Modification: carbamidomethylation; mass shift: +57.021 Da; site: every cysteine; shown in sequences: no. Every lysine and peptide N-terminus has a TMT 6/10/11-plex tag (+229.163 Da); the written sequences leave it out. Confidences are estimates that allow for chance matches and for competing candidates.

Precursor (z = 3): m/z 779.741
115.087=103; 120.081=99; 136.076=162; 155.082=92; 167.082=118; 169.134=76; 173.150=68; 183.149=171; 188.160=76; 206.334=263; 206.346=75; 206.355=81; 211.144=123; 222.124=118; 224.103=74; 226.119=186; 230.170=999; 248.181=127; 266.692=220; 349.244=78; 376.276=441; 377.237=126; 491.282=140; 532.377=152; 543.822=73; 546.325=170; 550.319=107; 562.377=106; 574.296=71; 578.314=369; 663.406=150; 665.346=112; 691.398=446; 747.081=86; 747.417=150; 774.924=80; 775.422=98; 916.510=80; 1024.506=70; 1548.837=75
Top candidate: FNSLPQYS[Phospho]PVTFDRK
P(correct): 98%
Competing matches: none in contention
Modified residues: phosphorylation on S8 | Calculated mass: 2336.1972 Da | Bonds covered: 8 of 14 | Protein: HMG box transcription factor BBX (BBX, Q8WY36) | Protein positions: 697-711 | Observed mass: 2336.201 Da
Labelled peaks: 120.081 immonium F, 136.076 immonium Y, 183.149 LP-CO internal, 211.144 LP internal, 226.119 PQ internal, 230.170 tag ion, 266.692 y2(2+), 349.244 a1, 376.276 y1, 377.237 b1, 491.282 b2, 532.377 y2, 546.325 y7(2+), 550.319 a3, 578.314 b3, 663.406 a4, 691.398 b4, 747.081 p-H3PO4(3+), 747.417 p-H3PO4(3+) M+1, 774.924 y11-H3PO4(2+), 775.422 y11-H3PO4(2+) M+1, 916.510 b6, 1548.837 y11-H3PO4

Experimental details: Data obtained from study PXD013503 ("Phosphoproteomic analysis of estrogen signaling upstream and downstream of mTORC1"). Source species: Homo sapiens. Spectra were acquired on Q Exactive.